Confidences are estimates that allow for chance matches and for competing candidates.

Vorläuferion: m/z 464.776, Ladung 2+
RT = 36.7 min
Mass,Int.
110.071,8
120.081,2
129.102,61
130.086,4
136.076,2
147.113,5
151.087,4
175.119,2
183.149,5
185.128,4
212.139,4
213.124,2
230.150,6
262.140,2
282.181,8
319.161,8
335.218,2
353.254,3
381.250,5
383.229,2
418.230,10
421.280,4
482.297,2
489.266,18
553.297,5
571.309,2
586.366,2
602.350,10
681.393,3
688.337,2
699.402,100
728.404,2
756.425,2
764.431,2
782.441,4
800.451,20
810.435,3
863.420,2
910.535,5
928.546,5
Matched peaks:
ion	m/z
y1	147.113
y2	262.140
y3	319.161
y4	418.230
y5	489.266
y6	602.350
y7	699.402
y8	800.451
b2	230.150
b8	782.441
y1-H2O	129.102
y1-NH3	130.086
y7-H2O	681.393
b2-H2O	212.139
b2-NH3	213.124
b8-H2O	764.431
precursor	928.546
internal LA	185.128
internal PLA	282.181
internal PLAV	381.250
internal TPLA	383.229
internal PLAVGD	553.297
Sequence: KTPLAVGDK, probability 99%
Modified residues: none | Matched intensity: 84% | Bonds covered: 8 of 8 | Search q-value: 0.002

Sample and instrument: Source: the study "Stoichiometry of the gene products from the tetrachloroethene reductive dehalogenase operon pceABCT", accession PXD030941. Proteins were digested with trypsin. Spectrometer: Orbitrap Exploris 480.